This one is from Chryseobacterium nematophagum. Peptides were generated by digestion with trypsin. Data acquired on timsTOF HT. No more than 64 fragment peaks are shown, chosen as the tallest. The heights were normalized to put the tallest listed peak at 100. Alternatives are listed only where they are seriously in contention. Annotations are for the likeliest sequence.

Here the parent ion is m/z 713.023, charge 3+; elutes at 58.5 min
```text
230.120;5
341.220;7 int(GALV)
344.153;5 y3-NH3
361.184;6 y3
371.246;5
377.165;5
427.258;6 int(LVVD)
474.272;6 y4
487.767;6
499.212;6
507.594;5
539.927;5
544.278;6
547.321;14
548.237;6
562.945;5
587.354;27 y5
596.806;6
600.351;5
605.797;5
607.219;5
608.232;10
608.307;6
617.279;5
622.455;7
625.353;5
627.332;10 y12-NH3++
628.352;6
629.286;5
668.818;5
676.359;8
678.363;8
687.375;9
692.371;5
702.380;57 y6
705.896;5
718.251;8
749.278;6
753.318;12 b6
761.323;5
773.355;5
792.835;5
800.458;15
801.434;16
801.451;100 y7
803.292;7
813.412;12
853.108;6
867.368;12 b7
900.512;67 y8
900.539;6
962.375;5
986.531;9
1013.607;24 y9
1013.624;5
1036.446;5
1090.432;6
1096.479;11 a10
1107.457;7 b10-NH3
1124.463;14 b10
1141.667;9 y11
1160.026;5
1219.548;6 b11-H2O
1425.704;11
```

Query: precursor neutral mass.
2136.047 Da, the result of (m/z minus 1.00728) times 3.

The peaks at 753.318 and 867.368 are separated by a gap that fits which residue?
The gap equals 114.050 and corresponds to asparagine (N), which has a residue mass of 114.043.

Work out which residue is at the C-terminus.
It is arginine (R).

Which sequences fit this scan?
TWTSNYNEGALVVDLIDAR 99%